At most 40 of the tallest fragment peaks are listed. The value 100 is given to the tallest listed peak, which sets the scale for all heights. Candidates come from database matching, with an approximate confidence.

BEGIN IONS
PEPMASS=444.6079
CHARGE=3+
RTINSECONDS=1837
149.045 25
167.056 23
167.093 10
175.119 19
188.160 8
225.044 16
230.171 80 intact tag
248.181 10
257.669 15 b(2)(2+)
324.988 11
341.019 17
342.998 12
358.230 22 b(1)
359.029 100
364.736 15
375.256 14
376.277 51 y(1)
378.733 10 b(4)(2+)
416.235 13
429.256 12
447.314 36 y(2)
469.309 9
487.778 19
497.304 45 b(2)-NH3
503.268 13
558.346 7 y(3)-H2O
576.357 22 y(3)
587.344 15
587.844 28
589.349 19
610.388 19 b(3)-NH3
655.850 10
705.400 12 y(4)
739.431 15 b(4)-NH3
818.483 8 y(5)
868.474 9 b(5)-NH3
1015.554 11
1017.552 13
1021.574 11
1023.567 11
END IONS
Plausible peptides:
#1 [TMT6plex]-QRLEEAK[TMT6plex] (99%)
Modified residues: a TMT 6/10/11-plex tag on the N-terminus and a TMT 6/10/11-plex tag on K7
Intensity explained: 43%
Bond coverage: 6 of 6
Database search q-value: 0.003
From protein: Protein bassoon (Bsn, O88737)
Protein positions: 1024-1030
Organism: Mus musculus
Stretches of unproven order: none

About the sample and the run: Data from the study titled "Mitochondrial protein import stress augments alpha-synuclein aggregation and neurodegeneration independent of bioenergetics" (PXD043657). Sampled organism(s): Mus musculus. Sample conditions: material: spinal cord, Triton X-100 insoluble fraction; extract: 0.5% Triton X-100 insoluble fraction. Proteolytic enzyme: trypsin. Note that the instrument was Orbitrap Fusion Lumos.